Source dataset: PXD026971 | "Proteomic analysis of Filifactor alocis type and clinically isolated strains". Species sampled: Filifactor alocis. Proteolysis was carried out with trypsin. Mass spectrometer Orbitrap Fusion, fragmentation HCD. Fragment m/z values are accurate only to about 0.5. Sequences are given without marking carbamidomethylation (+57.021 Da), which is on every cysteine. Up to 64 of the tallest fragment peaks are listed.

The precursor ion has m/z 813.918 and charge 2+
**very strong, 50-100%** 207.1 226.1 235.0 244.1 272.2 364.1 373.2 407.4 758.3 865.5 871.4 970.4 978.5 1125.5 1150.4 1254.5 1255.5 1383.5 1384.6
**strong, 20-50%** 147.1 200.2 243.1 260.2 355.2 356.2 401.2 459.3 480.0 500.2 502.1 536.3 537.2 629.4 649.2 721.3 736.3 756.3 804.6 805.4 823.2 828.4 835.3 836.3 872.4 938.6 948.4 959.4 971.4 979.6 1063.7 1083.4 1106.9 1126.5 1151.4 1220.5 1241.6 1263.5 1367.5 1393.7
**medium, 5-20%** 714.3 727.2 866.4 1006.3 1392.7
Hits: {"DKEEFLESIEFLK": 0.99}
Formula: C75H115N15O25 | Share of listed intensity explained: 46% | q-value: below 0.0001 | Protein match: V-type ATPase 116kDa subunit family protein (HMPREF0389_01297, D6GT59) | Species: Filifactor alocis | Neutral mass: 1625.821 Da
Peak identities:
y1	147.1
b2-H2O	226.1
y2-NH3	243.1
b2	244.1
y2	260.2
b3-H2O	355.2
b3-NH3	356.2
b3	373.2
y3	407.4
b4	502.1
y4	536.3
b5 or y5	649.2
y6	736.3
y12++	756.3
parent-H2O++	804.6
y7	865.5
y7 isotope	866.4
y8	978.5
y8 isotope	979.6
y9	1125.5
y9 isotope	1126.5
b10	1220.5
y10	1254.5
y10 isotope	1255.5
b11	1367.5
y11	1383.5
y11 isotope	1384.6